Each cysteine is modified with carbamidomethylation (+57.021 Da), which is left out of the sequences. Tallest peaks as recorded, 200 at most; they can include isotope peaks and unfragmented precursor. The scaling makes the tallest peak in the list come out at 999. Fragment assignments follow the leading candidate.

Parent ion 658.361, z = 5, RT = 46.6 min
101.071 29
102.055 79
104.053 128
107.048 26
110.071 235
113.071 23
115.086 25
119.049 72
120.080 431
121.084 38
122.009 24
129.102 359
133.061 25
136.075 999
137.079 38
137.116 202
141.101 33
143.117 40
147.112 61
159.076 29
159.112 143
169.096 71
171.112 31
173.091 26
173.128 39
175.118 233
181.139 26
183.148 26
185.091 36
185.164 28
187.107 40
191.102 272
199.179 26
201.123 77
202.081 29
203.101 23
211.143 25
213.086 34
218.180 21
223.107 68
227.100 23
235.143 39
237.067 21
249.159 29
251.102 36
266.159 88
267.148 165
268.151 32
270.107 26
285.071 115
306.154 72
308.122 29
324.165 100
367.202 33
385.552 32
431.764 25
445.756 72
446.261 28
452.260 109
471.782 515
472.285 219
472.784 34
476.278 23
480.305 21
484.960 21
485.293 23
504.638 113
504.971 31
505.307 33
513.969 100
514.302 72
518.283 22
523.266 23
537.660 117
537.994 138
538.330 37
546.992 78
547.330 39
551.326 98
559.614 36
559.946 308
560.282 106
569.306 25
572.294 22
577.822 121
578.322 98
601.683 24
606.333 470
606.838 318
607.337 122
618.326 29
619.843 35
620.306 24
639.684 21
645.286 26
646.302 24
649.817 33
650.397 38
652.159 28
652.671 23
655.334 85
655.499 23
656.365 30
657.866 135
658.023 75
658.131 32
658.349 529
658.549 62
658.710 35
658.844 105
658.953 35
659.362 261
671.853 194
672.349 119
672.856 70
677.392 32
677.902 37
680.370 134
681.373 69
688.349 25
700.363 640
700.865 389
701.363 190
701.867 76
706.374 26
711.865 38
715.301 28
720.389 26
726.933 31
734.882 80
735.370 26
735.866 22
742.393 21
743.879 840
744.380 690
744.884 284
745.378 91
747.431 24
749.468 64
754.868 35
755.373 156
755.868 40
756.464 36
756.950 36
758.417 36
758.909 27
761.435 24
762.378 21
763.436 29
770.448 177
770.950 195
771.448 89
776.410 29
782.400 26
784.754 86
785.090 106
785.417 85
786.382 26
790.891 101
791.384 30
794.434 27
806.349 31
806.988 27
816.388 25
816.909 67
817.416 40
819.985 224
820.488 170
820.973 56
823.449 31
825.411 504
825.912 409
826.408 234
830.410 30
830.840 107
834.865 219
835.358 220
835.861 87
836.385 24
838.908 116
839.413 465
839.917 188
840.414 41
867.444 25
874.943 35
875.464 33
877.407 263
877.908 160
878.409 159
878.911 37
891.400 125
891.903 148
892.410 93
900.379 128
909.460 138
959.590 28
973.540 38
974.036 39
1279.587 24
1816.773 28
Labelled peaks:
mz,ion
175.118,y1
471.782,y7²⁺
577.822,y9²⁺
385.552,y9³⁺
606.333,y10²⁺
671.853,y11²⁺
700.363,y12²⁺
743.879,y13²⁺
825.411,y14²⁺
874.943,y15²⁺
187.107,b2
324.165,b3
452.260,b4
551.326,b5
680.370,b6
445.756,b8²⁺
476.278,b13³⁺
770.448,b14²⁺
513.969,b14³⁺
819.985,b15²⁺
546.992,b15³⁺
973.540,b18²⁺
569.306,y9-NH3²⁺
735.370,y13-NH3²⁺
169.096,b2-H2O
306.154,b3-H2O
159.112,a2
143.117,internal IG-CO
171.112,internal IG
183.148,internal PI-CO
185.091,internal PD-CO
211.143,internal PI
213.086,internal PD
223.107,internal YS-CO
227.100,internal EP
251.102,internal YS
266.159,internal HK
270.107,internal GPD
308.122,internal YSG
102.055,Imm-E
104.053,Imm-M
110.071,Imm-H
136.075,Imm-Y
137.079,Imm-Y iso1
446.261,b8²⁺ iso1
472.285,y7²⁺ iso1
472.784,y7²⁺ iso2
514.302,b14³⁺ iso1
547.330,b15³⁺ iso1
578.322,y9²⁺ iso1
606.838,y10²⁺ iso1
607.337,y10²⁺ iso2
672.349,y11²⁺ iso1
672.856,y11²⁺ iso2
681.373,b6 iso1
700.865,y12²⁺ iso1
701.363,y12²⁺ iso2
701.867,y12²⁺ iso3
735.866,y13-NH3²⁺ iso1
744.380,y13²⁺ iso1
744.884,y13²⁺ iso2
770.950,b14²⁺ iso1
771.448,b14²⁺ iso2
820.488,b15²⁺ iso1
825.912,y14²⁺ iso1
826.408,y14²⁺ iso2
974.036,b18²⁺ iso1
Plausible peptides:
- SVHKVEPITKHIGLVYSGMGPDYRVLVHR, probability 99%
PTMs: none
Elemental formula: C149H239N43O39S
Theoretical neutral mass: 3286.7761 Da
Explained intensity: 53%
Bond coverage: 16 of 28
Protein: Proteasome subunit alpha type-2 (PSMA2, P25787)
Position in protein: 61-89
Protein's organism: Homo sapiens

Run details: Biological source: Homo sapiens. Conditions of this sample: material: cell lysate; method: SILAC, Q Exactive; silac pair: MCF-10A vs MCF-7. Proteolysis was carried out with trypsin. Fragmentation: HCD.